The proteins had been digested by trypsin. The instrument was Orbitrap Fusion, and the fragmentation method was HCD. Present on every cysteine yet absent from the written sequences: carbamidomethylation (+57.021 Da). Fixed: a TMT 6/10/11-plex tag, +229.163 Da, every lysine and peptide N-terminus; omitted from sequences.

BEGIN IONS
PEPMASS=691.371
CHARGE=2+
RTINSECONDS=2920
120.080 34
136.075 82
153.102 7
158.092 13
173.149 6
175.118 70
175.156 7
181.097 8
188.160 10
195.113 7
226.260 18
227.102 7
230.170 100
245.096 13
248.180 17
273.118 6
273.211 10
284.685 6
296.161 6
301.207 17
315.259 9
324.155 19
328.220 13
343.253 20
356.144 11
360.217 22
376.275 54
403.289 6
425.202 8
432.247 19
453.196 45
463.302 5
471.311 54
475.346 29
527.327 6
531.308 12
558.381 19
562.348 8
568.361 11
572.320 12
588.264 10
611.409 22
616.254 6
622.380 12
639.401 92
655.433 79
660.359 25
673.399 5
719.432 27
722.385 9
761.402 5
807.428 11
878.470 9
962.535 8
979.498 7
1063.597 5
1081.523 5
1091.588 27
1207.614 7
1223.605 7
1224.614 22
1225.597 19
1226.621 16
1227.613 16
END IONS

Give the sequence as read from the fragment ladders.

The neutral mass calculated from the precursor m/z 691.371 and charge 2+ is 1380.727 Da.

Take water plus a proton (19.018) as the start and read the y series from the C-terminus:
y1 175.118: +156.100 = R
y 722.385: +547.267 = a stretch that the mass alone does not identify
y 1081.523: +359.138 = a stretch that the mass alone does not identify
From the last y ion to the whole peptide (MH+): 300.21 = A with the terminal +229.16

Start at 1.007 (a proton) and follow the b series from the N-terminus:
b1 301.207: +300.200 = A with the terminal +229.16
b2 432.247: +131.040 = M
b3 531.308: +99.061 = V
b4 660.359: +129.051 = E
b5 807.428: +147.069 = F
b6 878.470: +71.042 = A
b7 979.498: +101.028 = T
b9 1207.614: +228.116 = a gap that fits D + L/I, or E + V (order open)
Last b ion to whole peptide (MH+, less water): 156.11 = R

These steps get as far as AMVEFAT[228.116 Da]R, leaving the gaps open.

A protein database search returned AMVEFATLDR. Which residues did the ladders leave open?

LD accounts for the 228.116 gap (calc. 228.111).
Whole peptide: calculated 1380.727 Da, measured 1380.727.

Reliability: 99%
Fragment matches: {"imm F": 120.080, "y1-NH3": 158.092, "y1": 175.118, "intact tag": 230.170, "y2-NH3": 273.118, "a1": 273.211, "b1": 301.207, "b2": 432.247, "b3": 531.308, "b4": 660.359, "y6": 722.385, "b5": 807.428, "b6": 878.470, "b7": 979.498, "y9": 1081.523, "b9": 1207.614}